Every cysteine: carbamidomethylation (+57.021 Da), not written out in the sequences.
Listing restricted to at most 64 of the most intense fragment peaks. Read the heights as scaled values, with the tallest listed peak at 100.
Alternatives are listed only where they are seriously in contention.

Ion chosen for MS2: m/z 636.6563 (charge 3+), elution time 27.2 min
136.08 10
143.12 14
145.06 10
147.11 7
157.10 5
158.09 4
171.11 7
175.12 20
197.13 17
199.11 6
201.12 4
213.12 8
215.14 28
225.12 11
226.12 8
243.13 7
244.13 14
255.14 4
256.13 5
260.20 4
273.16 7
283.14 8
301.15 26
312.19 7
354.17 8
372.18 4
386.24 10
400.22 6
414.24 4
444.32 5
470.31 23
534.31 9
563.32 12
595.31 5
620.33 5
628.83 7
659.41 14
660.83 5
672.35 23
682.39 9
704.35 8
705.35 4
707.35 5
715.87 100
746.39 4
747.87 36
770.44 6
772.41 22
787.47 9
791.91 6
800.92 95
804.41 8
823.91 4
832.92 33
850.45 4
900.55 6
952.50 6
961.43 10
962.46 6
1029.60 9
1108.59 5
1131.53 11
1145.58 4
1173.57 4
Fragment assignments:
175.12  y1
534.31  y4
746.39  y6
595.31  y10^2
660.83  y11^2
704.35  y12^2
747.87  y13^2
804.41  y14^2
832.92  y15^2
145.06  b2
244.13  b3
301.15  b4
414.24  b5
158.09  y1-NH3
470.31  y4-CH4SO
682.39  y6-CH4SO
563.32  y10-CH4SO^2
628.83  y11-CH4SO^2
672.35  y12-CH4SO^2
715.87  y13-CH4SO^2
772.41  y14-CH4SO^2
800.92  y15-CH4SO^2
823.91  y15-H2O^2
226.12  b3-H2O
283.14  b4-H2O
273.16  a4
386.24  a5
Candidates:
#1 SGVGISSMGVMRPDLVM[Oxidation]R, confident
Formula: C78H138N24O25S3
Mass error: +2.3 ppm
Bonds covered: 10 of 17
Neutral mass: 1906.947 Da

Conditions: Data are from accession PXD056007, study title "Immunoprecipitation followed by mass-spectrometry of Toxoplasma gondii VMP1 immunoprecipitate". The sample was taken from Toxoplasma gondii RH. Experimental condition: strain: RH TIR1; material: tachyzoites grown in human foreskin fibroblasts; genotype: VMP1 auxin-inducible degron, HA-tagged; treatment: no auxin (IAA); time: 48 h post-infection; extract: anti-HA immunoprecipitate. The proteins were cleaved with trypsin. Instrument and fragmentation method: Q Exactive HF, HCD.